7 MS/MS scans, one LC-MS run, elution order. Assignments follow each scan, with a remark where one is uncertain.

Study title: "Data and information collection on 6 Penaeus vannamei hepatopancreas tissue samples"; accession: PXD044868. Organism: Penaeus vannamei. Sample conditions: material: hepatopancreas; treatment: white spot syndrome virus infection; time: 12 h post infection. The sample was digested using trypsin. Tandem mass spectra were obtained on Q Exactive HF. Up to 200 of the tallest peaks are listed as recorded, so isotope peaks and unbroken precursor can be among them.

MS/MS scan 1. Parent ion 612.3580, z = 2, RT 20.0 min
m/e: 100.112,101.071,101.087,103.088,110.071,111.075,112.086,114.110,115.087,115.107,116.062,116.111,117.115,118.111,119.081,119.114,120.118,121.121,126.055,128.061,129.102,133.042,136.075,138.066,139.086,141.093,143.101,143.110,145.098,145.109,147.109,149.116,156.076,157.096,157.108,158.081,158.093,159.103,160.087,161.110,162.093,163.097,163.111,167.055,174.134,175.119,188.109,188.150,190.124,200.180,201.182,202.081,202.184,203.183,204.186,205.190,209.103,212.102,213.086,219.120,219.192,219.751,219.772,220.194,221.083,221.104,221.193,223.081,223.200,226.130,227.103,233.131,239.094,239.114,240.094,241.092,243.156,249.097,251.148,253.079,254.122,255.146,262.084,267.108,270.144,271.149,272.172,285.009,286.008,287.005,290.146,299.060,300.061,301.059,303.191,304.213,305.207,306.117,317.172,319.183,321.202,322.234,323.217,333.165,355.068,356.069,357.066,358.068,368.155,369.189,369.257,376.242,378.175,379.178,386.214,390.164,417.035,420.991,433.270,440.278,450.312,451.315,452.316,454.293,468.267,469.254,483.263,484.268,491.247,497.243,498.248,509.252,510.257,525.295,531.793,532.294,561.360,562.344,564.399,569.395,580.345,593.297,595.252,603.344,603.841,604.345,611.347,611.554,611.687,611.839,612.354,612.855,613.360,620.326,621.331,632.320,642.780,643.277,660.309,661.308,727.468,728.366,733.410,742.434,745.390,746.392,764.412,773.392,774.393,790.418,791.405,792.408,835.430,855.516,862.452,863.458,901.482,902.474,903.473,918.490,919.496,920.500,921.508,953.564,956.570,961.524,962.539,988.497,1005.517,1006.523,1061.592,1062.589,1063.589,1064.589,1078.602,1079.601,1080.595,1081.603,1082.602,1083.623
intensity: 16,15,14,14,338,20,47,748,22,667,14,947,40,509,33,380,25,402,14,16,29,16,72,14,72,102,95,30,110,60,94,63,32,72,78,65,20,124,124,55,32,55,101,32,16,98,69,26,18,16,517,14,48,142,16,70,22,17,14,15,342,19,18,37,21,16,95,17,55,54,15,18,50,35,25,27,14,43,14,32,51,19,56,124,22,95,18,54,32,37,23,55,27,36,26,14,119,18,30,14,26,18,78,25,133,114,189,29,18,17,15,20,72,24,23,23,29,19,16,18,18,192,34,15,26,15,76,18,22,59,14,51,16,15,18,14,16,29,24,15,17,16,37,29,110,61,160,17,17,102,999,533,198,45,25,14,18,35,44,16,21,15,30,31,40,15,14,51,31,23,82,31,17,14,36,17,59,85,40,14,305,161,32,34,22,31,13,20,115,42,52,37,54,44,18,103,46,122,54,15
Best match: RNPEYIK[+304.2054]
Est. probability: 0.40
Close rivals: another sequence or form - 0.60
Precursor neutral mass: 1222.701 Da
Fragment assignments: 612.354 parent++, 116.111 reporter ion, 114.110 reporter ion, 115.107 reporter ion, 612.855 parent++ iso1, 118.111 reporter ion, 121.121 reporter ion, 119.114 reporter ion, 613.360 parent++ iso2, 451.315 y1+, 603.841 parent-NH3++, 271.149 b2+, 136.075 immonium Y, 604.345 parent-NH3++ iso1, 497.243 b4+, 254.122 b2-NH3+, 773.392 b6+, 112.086 immonium R-NH3, 660.309 b5+, 117.115 reporter ion, 643.277 b5-NH3+, 452.316 y1+ iso1, 953.564 y5+, 774.393 b6+ iso1, 603.344 parent-H2O++, 120.118 reporter ion, 564.399 y2+, 727.468 y3+, 661.308 b5+ iso1, 525.295 y6-H2O++, 498.248 b4+ iso1, 243.156 a2+

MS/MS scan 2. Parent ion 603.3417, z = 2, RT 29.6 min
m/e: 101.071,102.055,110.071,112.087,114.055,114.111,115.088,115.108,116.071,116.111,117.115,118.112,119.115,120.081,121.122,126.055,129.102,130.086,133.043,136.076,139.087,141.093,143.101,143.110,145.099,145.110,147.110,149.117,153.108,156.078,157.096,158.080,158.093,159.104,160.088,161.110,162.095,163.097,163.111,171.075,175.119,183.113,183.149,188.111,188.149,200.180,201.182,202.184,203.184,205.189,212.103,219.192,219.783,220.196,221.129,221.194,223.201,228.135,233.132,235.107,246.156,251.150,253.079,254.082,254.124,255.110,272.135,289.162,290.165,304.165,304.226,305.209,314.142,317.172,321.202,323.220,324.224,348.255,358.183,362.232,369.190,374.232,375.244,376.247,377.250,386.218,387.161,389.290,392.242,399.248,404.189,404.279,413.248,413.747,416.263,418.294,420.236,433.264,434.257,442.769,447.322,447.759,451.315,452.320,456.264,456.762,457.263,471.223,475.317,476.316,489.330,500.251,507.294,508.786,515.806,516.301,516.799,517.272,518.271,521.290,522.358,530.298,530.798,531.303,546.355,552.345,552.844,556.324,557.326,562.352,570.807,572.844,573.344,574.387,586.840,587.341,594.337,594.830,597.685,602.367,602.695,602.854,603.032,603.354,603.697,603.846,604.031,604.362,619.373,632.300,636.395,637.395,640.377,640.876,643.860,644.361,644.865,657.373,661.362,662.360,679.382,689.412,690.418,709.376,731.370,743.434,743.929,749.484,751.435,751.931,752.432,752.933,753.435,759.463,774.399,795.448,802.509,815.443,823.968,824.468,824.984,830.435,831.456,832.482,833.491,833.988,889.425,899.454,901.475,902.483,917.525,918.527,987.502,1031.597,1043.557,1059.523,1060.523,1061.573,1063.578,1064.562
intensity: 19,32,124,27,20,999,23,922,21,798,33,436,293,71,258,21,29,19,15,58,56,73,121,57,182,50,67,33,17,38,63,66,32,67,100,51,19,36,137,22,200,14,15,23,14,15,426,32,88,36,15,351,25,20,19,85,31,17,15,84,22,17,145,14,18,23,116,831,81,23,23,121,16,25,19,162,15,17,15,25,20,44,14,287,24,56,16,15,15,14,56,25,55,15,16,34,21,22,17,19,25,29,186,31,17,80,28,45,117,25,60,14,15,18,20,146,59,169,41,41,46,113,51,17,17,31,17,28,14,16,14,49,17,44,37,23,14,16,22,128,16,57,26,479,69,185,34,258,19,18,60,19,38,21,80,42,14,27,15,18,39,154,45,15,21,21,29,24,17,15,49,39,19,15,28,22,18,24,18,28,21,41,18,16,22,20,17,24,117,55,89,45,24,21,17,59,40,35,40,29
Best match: [+304.2054]-AVVDLN[+0.9840]NR
Est. probability: 0.99
Monoisotopic mass: 1204.6719 Da | From protein: Putative splicing factor U2af 38 kDa subunit (C7M84_014196, A0A423SU21) | Organism: Penaeus vannamei | Precursor neutral mass: 1204.669 Da
Fragment assignments: 114.111 reporter ion, 115.108 reporter ion, 289.162 y2+, 116.111 reporter ion, 118.112 reporter ion, 119.115 reporter ion, 376.247 b1+, 121.122 reporter ion, 175.119 y1+, 517.272 y4+, 689.412 b4+, 475.317 b2+, 272.135 y2-NH3+, 917.525 b6+, 290.165 y2+ iso1, 404.189 y3+, 690.418 b4+ iso1, 918.527 b6+ iso1, 574.387 b3+, 518.271 y4+ iso1, 830.435 y7+, 117.115 reporter ion, 158.093 y1-NH3+, 112.087 immonium R-NH3, 447.322 a2+, 476.316 b2+ iso1, 377.250 b1+ iso1, 731.370 y6+, 632.300 y5+, 348.255 a1+, 387.161 y3-NH3+, 594.830 parent-NH3++, 594.337 parent-H2O++, 500.251 y4-NH3+

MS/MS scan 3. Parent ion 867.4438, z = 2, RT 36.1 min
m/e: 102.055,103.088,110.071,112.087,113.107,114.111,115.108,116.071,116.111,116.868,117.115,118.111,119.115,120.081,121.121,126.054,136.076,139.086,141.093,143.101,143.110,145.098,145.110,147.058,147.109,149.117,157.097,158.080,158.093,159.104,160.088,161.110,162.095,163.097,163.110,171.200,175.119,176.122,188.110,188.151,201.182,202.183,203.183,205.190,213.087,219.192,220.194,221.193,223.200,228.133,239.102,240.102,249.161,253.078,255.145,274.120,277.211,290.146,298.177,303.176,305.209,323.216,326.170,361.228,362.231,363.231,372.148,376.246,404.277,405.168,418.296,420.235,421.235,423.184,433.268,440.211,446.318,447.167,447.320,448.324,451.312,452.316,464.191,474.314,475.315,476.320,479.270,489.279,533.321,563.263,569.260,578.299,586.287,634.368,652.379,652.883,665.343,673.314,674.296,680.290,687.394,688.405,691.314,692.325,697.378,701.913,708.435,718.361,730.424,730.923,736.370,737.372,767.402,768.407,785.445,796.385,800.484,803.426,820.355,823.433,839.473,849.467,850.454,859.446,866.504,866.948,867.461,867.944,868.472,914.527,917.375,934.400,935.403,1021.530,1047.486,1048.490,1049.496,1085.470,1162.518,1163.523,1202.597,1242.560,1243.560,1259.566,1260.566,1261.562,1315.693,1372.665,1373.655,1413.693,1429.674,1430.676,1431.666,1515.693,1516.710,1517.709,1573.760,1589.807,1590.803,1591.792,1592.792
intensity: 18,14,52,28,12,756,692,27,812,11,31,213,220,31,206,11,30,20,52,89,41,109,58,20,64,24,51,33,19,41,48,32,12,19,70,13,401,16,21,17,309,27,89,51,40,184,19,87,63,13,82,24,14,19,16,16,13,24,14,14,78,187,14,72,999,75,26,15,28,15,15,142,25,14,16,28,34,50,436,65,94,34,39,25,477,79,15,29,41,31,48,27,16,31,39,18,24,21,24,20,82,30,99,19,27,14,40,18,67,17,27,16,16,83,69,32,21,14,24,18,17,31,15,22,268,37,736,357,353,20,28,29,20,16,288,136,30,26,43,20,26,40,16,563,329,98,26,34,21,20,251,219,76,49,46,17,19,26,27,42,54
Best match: [+304.2054]-GIPDLNEQVC[+71.0371]DR
Est. probability: 0.90
Monoisotopic mass: 1732.8721 Da | From protein: Laminin subunit beta-1 (C7M84_007646, A0A423TBN1) | Organism: Penaeus vannamei | Precursor neutral mass: 1732.873 Da
Fragment assignments: 362.231 b1+, 116.111 reporter ion, 114.111 reporter ion, 115.108 reporter ion, 1259.566 y10+, 475.315 b2+, 447.320 a2+, 175.119 y1+, 1260.566 y10+ iso1, 1047.486 y8+, 119.115 reporter ion, 118.111 reporter ion, 121.121 reporter ion, 1048.490 y8+ iso1, 691.314 y5+, 1261.562 y10+ iso2, 687.394 b4+, 476.320 b2+ iso1, 363.231 b1+ iso1, 448.324 a2+ iso1, 447.167 y3-NH3+, 1162.518 y9+, 213.087 int. PD, 1242.560 y10-NH3+, 464.191 y3+, 1372.665 y11+, 117.115 reporter ion, 563.263 y4+, 1049.496 y8+ iso2, 934.400 y7+, 917.375 y7-NH3+, 440.211 int. PDLN, 112.087 immonium R-NH3, 372.148 int. NEQ, 820.355 y6+, 290.146 y2+, 674.296 y5-NH3+, 800.484 b5+, 673.314 y5-H2O+, 935.403 y7+ iso1, 914.527 b6+, 1163.523 y9+ iso1, 158.093 y1-NH3+, 102.055 immonium E, 176.122 y1+ iso1, 274.120 int. VC[+71.0371], 1243.560 y10-NH3+ iso1, 326.170 int. IPD, 228.133 int. LN, 113.107 reporter ion

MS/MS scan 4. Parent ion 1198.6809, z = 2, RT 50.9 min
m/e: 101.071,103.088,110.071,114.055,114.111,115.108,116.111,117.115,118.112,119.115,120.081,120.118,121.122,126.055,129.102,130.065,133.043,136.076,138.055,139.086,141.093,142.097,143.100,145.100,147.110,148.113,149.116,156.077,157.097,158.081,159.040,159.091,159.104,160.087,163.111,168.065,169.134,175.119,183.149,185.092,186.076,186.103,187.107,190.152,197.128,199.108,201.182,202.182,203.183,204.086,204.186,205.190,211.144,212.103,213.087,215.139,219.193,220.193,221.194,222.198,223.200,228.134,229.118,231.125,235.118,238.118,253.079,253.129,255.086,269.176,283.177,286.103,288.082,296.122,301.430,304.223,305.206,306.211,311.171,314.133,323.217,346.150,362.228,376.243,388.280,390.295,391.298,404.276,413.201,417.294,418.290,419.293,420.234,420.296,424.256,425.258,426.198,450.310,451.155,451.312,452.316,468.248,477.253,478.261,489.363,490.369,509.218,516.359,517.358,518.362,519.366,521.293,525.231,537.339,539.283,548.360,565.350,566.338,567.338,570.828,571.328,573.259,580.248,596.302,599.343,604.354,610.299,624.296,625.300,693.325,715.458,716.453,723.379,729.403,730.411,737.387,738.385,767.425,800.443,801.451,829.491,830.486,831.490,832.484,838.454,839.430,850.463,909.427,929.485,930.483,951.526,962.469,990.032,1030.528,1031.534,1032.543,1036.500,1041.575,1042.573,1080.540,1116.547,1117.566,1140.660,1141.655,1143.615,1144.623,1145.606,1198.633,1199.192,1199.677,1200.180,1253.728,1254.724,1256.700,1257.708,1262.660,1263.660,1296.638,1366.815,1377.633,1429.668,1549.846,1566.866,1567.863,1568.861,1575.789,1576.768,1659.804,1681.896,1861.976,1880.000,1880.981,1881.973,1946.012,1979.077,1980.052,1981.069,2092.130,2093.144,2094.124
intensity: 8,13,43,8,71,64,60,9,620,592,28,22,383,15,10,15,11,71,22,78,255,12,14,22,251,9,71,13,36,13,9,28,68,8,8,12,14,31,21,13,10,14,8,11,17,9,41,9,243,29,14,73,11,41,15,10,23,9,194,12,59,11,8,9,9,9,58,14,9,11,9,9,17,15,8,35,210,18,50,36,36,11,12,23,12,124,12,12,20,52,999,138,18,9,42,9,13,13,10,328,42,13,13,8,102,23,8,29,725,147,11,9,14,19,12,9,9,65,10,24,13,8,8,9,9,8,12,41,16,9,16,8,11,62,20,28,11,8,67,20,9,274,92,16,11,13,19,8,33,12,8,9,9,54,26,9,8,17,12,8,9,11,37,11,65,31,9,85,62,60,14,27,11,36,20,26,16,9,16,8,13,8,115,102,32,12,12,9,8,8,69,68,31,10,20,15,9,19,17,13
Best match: [+304.2054]-IVPTDPNVILTEAYDK[+304.2054]
Est. probability: 0.99
Monoisotopic mass: 2395.3460 Da | Precursor neutral mass: 2395.347 Da
Fragment assignments: 418.290 b1+, 517.358 b2+, 118.112 reporter ion, 119.115 reporter ion, 121.122 reporter ion, 451.312 y1+, 830.486 b5+, 518.362 b2+ iso1, 419.293 b1+ iso1, 390.295 a1+, 1566.866 y11+, 489.363 a2+, 1567.863 y11+ iso1, 831.490 b5+ iso1, 114.111 reporter ion, 136.076 immonium Y, 1880.000 y14+, 800.443 y4+, 566.338 y2+, 1143.615 y7+, 115.108 reporter ion, 729.403 y3+, 116.111 reporter ion, 1030.528 y6+, 311.171 int. PNV, 452.316 y1+ iso1, 624.296 int. PTDPNV, 212.103 int. PN, 1140.660 b8+, 1256.700 y8+, 314.133 int. PTD, 929.485 y5+, 1568.861 y11+ iso2, 1144.623 y7+ iso1, 1253.728 b9+, 1031.534 y6+ iso1, 490.369 a2+ iso1, 120.118 reporter ion, 1257.708 y8+ iso1, 730.411 y3+ iso1, 801.451 y4+ iso1, 413.201 int. VPTD, 1979.077 y15+, 537.339 int. PNVIL, 197.128 int. VP, 1041.575 b7+, 625.300 int. PTDPNV iso1, 1366.815 b10+, 715.458 b4+, 296.122 int. PTD-H2O, 213.087 int. DP, 525.231 int. PTDPN, 169.134 int. VP-CO, 185.092 int. DP-CO, 426.198 int. DPNV, 391.298 a1+ iso1, 930.483 y5+ iso1, 1042.573 b7+ iso1, 1254.724 b9+ iso1, 519.366 b2+ iso2, 1141.655 b8+ iso1, 215.139 int. LT, 567.338 y2+ iso1, 1946.012 b15+, 420.296 b1+ iso2, 199.108 int. PT, 990.032 y15++, 1032.543 y6+ iso2, 117.115 reporter ion, 1861.976 y14-H2O+, 1549.846 y11-NH3+, 1681.896 y12+

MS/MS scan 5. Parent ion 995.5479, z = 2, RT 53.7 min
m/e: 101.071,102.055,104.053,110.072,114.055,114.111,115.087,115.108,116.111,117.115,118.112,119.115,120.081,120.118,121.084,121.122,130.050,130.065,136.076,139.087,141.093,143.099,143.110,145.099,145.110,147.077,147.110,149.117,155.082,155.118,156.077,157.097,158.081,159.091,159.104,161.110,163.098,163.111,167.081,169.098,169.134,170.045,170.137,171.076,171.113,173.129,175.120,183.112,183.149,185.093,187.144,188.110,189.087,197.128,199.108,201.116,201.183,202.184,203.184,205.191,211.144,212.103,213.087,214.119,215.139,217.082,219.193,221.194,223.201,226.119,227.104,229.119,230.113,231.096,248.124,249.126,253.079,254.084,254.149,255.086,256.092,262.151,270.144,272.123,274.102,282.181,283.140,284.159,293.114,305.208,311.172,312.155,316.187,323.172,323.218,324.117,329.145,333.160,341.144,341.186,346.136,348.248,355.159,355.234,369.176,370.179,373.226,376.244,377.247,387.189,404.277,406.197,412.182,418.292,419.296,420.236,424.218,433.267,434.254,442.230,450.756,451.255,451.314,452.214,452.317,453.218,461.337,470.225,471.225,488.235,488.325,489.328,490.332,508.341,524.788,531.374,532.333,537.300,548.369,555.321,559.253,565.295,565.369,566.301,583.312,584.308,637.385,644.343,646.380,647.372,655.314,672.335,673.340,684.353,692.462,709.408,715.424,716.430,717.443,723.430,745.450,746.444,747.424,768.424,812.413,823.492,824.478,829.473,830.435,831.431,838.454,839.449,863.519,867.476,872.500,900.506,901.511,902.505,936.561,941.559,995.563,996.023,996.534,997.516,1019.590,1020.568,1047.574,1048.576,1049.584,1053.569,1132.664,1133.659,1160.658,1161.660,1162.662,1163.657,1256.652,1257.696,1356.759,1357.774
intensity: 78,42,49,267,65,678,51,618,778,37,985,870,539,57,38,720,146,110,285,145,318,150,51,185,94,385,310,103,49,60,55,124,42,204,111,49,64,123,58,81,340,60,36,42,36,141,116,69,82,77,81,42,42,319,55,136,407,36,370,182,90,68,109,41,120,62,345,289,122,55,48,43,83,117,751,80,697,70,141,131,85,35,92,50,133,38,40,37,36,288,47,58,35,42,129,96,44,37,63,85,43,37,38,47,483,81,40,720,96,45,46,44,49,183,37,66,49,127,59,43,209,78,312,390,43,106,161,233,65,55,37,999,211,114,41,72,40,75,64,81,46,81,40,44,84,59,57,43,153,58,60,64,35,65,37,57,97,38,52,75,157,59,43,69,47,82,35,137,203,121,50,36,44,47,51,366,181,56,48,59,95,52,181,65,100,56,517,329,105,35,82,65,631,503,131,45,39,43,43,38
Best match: [+304.2054]-ALPENAFLPVGDTITQ
Est. probability: 0.99
Monoisotopic mass: 1989.0726 Da | From protein: Oplophorus-luciferin 2-monooxygenase non-catalytic subunit (C7M84_006288, A0A3R7P4H1) | Organism: Penaeus vannamei | Precursor neutral mass: 1989.081 Da
Fragment assignments: 489.328 b2+, 118.112 reporter ion, 119.115 reporter ion, 116.111 reporter ion, 248.124 y2+, 376.244 b1+, 121.122 reporter ion, 114.111 reporter ion, 1160.658 b8+, 115.108 reporter ion, 1047.574 b7+, 1161.660 b8+ iso1, 369.176 int. PVGD, 147.077 y1+, 900.506 b6+, 1048.576 b7+ iso1, 470.225 int. PVGDT, 490.332 b2+ iso1, 830.435 y8+, 901.511 b6+ iso1, 461.337 a2+, 130.050 y1-NH3+, 254.149 int. PVG, 829.473 b5+, 274.102 int. GDT, 1162.662 b8+ iso2, 231.096 y2-NH3+, 1049.584 b7+ iso2, 715.424 b4+, 377.247 b1+ iso1, 256.092 int. GDT-H2O, 230.113 y2-H2O+, 1132.664 a8+, 370.179 int. PVGD iso1, 249.126 y2+ iso1, 101.071 immonium Q, 471.225 int. PVGDT iso1, 1133.659 a8+ iso1, 672.335 int. PENAFL, 341.144 int. PEN, 120.118 reporter ion, 272.123 int. VGD, 412.182 int. PENA, 812.413 y8-H2O+, 559.253 int. PENAF, 1163.657 b8+ iso3, 387.189 int. GDTI, 1356.759 b10+, 1257.696 b9+, 102.055 immonium E, 716.430 b4+ iso1, 117.115 reporter ion, 348.248 a1+, 316.187 int. TIT, 673.340 int. PENAFL iso1

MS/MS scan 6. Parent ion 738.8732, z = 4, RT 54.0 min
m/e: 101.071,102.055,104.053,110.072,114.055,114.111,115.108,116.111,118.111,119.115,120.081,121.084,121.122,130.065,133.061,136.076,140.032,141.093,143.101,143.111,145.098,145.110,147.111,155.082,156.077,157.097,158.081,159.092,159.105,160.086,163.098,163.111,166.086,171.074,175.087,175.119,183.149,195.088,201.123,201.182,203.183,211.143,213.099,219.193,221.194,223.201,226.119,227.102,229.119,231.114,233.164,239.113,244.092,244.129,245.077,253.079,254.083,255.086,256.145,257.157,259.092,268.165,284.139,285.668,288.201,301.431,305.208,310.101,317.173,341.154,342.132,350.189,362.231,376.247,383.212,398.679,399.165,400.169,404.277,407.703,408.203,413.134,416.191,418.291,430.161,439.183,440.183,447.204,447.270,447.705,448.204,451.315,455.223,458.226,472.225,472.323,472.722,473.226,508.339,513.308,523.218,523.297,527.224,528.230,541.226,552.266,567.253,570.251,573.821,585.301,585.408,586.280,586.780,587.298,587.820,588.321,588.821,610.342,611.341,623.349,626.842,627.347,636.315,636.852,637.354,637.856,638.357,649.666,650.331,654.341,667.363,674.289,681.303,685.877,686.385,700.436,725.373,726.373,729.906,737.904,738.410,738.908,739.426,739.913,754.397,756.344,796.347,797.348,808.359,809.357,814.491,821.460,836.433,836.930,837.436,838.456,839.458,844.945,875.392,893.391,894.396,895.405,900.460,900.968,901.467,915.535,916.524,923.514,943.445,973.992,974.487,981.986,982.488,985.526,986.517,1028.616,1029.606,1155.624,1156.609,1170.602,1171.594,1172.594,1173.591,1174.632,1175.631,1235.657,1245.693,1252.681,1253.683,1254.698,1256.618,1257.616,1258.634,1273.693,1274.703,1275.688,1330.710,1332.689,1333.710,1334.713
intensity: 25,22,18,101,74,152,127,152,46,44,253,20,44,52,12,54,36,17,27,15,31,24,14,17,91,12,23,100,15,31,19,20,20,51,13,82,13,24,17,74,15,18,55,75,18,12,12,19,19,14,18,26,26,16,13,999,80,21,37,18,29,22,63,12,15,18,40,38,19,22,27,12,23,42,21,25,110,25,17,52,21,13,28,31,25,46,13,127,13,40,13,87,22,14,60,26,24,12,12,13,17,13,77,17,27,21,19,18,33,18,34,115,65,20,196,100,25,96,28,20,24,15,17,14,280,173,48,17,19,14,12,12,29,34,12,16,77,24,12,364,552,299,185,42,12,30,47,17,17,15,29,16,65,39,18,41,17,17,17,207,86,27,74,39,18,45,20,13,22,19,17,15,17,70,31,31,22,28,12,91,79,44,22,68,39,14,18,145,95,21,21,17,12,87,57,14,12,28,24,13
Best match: [+304.2054]-VRDELAGEVPWDQFIPPEDIEGH
Est. probability: 0.99
Monoisotopic mass: 2951.4608 Da | From protein: Dipeptidase (C7M84_002357, A0A423TR38) | Organism: Penaeus vannamei | Precursor neutral mass: 2951.464 Da
Fragment assignments: 637.354 b9++, 893.391 y8+, 587.820 b8++, 637.856 b9++ iso1, 116.111 reporter ion, 114.111 reporter ion, 115.108 reporter ion, 447.204 y8++, 399.165 int. PWD, 110.072 immonium H, 159.092 immonium W, 588.321 b8++ iso1, 156.077 y1+, 1273.693 b9+, 894.396 y8+ iso1, 527.224 int. PWDQ, 900.460 b13++, 1174.632 b8+, 836.433 b12++, 1274.703 b9+ iso1, 213.099 y2+, 638.357 b9++ iso2, 796.347 y7+, 439.183 int. PPED, 118.111 reporter ion, 119.115 reporter ion, 121.122 reporter ion, 447.705 y8++ iso1, 836.930 b12++ iso1, 1175.631 b8+ iso1, 900.968 b13++ iso1, 685.877 b10++, 681.303 int. PPEDIE, 895.405 y8+ iso2, 101.071 immonium Q, 400.169 int. PWD iso1, 588.821 b8++ iso2, 398.679 y7++, 195.088 y2-H2O+, 455.223 y4+, 102.055 immonium E, 552.266 int. PPEDI, 973.992 b14++, 901.467 b13++ iso2, 837.436 b12++ iso2, 570.251 y5+, 528.230 int. PWDQ iso1, 875.392 y8-H2O+, 797.348 y7+ iso1, 404.277 b1+, 974.487 b14++ iso1, 523.297 b7++, 448.204 y8++ iso2, 440.183 int. PPED iso1, 1156.609 b8-H2O+, 674.289 int. PWDQF, 686.385 b10++ iso1

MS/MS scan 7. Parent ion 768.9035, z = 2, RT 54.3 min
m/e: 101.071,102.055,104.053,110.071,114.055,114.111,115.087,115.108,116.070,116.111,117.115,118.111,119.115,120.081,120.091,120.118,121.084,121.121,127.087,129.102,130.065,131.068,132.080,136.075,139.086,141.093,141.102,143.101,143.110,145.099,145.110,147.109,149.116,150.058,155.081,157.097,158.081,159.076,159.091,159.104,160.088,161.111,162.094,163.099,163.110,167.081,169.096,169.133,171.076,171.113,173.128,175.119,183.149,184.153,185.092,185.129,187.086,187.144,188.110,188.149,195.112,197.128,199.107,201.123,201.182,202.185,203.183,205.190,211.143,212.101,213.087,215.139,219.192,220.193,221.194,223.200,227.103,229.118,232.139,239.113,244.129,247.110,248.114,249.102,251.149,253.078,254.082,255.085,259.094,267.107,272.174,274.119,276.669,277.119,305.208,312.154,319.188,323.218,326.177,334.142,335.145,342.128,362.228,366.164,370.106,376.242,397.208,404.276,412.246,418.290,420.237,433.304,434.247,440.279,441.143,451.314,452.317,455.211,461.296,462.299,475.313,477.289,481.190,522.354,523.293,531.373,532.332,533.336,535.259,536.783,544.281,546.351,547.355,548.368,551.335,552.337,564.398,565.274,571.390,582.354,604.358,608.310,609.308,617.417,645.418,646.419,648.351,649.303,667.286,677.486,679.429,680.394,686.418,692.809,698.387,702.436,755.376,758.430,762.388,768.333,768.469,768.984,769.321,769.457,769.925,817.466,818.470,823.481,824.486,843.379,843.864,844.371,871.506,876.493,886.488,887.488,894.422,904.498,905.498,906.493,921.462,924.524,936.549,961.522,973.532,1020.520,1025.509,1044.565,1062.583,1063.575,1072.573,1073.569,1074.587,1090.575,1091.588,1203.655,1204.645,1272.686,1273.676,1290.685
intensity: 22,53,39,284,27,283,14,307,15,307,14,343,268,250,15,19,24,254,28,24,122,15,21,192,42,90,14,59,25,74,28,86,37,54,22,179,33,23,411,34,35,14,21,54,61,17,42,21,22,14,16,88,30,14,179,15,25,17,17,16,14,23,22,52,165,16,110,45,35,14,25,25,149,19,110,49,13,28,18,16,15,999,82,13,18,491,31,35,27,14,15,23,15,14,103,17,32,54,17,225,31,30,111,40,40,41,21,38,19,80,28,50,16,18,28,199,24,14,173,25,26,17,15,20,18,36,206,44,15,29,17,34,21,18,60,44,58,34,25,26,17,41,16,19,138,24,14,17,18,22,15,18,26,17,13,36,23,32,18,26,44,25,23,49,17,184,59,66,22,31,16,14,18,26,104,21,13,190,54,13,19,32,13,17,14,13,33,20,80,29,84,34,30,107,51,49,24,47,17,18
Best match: [+304.2054]-GVALGDSWISPM
Est. probability: 0.99
Monoisotopic mass: 1535.7961 Da | From protein: Carboxypeptidase (C7M84_002022, A0A423TS39) | Organism: Penaeus vannamei | Precursor neutral mass: 1535.792 Da
Fragment assignments: 247.110 y2+, 159.091 immonium W, 118.111 reporter ion, 115.108 reporter ion, 116.111 reporter ion, 114.111 reporter ion, 119.115 reporter ion, 121.121 reporter ion, 334.142 y3+, 532.332 b3+, 904.498 b7+, 817.466 b6+, 461.296 b2+, 645.418 b4+, 362.228 b1+, 1090.575 b8+, 886.488 b7-H2O+, 305.208 whole tag, 1072.573 b8-H2O+, 248.114 y2+ iso1, 1062.583 a8+, 818.470 b6+ iso1, 905.498 b7+ iso1, 150.058 y1+, 1091.588 b8+ iso1, 433.304 a2+, 1203.655 b9+, 1272.686 b10-H2O+, 533.336 b3+ iso1, 104.053 immonium M, 702.436 b5+, 1073.569 b8-H2O+ iso1, 335.145 y3+ iso1, 462.299 b2+ iso1, 646.419 b4+ iso1, 887.488 b7-H2O+ iso1, 120.118 reporter ion, 1290.685 b10+, 117.115 reporter ion